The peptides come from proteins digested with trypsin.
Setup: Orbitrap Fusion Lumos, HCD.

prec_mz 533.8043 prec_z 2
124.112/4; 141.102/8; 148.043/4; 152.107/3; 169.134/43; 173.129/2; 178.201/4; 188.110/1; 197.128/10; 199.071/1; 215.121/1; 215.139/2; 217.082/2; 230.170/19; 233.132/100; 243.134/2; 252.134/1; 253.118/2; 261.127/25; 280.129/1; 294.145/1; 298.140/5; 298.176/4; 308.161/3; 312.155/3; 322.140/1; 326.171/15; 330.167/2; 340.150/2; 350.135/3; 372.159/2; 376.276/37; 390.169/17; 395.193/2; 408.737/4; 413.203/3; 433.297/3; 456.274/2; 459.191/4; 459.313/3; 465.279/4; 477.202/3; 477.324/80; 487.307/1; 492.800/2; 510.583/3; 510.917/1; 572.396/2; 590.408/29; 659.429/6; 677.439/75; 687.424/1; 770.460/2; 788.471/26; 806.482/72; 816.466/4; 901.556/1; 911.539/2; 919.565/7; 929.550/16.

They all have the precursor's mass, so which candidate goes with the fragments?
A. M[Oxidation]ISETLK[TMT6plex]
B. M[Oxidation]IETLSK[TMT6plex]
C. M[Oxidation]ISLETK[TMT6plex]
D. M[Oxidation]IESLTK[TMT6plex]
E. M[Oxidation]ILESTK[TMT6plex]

Candidate D. Matched b and y fragment ions: 6 for A, 6 for B, 5 for C, 9 for D and 5 for E.

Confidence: confident, 99%
Interpreted peaks: a2 = 233.132; y2 = 477.324; y4 = 677.439; y5 = 806.482; y1 = 376.276; y3 = 590.408; y5-H2O = 788.471; b2 = 261.127; intact tag = 230.170; b3 = 390.169; b3-CH4SO = 326.171; b2-CH4SO = 197.128; y6 = 919.565; y4-H2O = 659.429; b4-H2O = 459.191; int(IES-H2O) = 312.155; b4-CH4SO = 413.203; b4 = 477.202; y2-H2O = 459.313; int(ES) = 217.082; y3-H2O = 572.396; int(LT) = 215.139; b3-H2O = 372.159; int(IES) = 330.167; int(IE) = 243.134; int(ES-H2O) = 199.071; y6-H2O = 901.556